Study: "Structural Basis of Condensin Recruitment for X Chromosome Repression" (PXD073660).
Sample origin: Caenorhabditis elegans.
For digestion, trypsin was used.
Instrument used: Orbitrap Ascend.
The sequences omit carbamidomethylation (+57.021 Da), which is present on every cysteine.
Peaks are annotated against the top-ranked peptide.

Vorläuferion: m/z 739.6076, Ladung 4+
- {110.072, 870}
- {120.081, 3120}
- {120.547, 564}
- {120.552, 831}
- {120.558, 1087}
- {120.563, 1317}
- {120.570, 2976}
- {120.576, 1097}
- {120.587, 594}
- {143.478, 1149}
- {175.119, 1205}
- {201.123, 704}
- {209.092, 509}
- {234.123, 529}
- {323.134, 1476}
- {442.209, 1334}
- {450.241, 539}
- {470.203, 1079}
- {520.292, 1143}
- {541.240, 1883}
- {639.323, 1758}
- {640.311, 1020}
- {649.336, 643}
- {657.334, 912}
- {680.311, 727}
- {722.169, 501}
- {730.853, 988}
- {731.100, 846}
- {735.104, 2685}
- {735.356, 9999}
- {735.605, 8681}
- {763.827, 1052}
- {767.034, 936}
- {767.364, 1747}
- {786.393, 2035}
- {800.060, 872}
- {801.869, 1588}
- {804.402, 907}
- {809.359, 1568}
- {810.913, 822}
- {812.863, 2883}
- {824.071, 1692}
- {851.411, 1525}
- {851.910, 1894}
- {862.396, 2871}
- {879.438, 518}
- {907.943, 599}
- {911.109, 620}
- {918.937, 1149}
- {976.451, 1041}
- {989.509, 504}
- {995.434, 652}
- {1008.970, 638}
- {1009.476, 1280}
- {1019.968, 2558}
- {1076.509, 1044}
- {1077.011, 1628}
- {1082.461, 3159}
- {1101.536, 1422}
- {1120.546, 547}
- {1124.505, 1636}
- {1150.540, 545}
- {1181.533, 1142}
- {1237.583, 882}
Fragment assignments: 110.072 immonium H; 120.081 immonium F; 175.119 y1; 201.123 internal-LS; 209.092 b2-NH3; 323.134 b3-NH3; 470.203 b4-NH3; 520.292 y4; 541.240 b5-NH3; 639.323 b6-H2O; 640.311 b6-NH3; 649.336 y5; 657.334 b6; 680.311 y18+++; 735.104 precursor-H2O++++; 735.356 precursor-NH3++++; 735.605 precursor-NH3++++ isotope; 767.034 y20+++; 767.364 y20+++ isotope; 786.393 b7-H2O; 800.060 y21+++; 801.869 y14++; 804.402 b7; 809.359 y6; 851.411 y15++; 851.910 y15++ isotope; 879.438 b16-NH3++; 907.943 y16++; 976.451 y17++; 995.434 y8; 1019.968 y18++; 1076.509 y19++; 1077.011 y19++ isotope; 1082.461 y9; 1124.505 b10-NH3; 1181.533 y10; 1237.583 b11-NH3
Suggested sequence: QPNFAVFLSDIVVNAHVSGECETMLR with a sodium ion in place of a proton (+21.982 Da) (unlocalised)
Match confidence: strong, 90%